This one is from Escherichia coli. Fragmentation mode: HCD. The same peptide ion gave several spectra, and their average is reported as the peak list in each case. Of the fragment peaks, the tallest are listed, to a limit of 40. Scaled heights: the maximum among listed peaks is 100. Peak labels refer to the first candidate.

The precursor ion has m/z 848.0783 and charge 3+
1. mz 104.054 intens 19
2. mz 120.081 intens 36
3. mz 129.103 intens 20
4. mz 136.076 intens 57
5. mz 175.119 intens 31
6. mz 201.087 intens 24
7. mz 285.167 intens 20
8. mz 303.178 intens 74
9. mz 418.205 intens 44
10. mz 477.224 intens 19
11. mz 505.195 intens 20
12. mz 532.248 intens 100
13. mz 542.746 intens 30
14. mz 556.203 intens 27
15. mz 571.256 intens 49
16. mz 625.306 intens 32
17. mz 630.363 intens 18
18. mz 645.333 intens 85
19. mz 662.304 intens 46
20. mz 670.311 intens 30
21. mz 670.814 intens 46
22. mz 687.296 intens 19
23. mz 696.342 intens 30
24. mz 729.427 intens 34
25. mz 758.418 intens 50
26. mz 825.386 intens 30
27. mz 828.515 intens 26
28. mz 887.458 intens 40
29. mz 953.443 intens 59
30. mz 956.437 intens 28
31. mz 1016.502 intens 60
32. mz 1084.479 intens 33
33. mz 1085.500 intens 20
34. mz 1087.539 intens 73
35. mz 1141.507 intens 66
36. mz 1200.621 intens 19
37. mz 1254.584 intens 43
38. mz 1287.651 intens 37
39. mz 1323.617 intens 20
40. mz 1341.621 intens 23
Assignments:
175.12 → y1 +R
303.18 → y3 +GA
418.21 → y4 +N[+0.9840]
285.17 → b3 +RGA
625.31 → b6 +PQD
696.34 → b7 +A
825.39 → b8 +E
953.44 → b9 +Q
477.22 → b9 2+
1084.48 → b10 +M
542.75 → b10 2+
1141.51 → b11 +G
571.26 → b11 2+
1254.58 → b12 +I
1341.62 → b13 +S
1323.62 → b13-H2O
662.30 → b13-H2O 2+
201.09 → int. AE
104.05 → Imm-M
1085.50 → b10 isotope
Candidate: RGAPQDAEQMGISLAEELLN[+0.9840]N[+0.9840]GAR
Est. probability: 90%
Next best: RGAPQDAEQ[+0.9840]MGISLAEELLNN[+0.9840]GAR, probability 5%
These differ only in where the modification sits.
Chemical formula: C104H172N32O40S
Calculated mass: 2541.2129 Da
Matched intensity: 46%
Protein: Porphobilinogen deaminase (hemC, P06983)
Position in protein: 277-300
Protein's organism: Escherichia coli
Residues the ladder does not order: R1-A3, P4-D6, L14-N20, G22-A23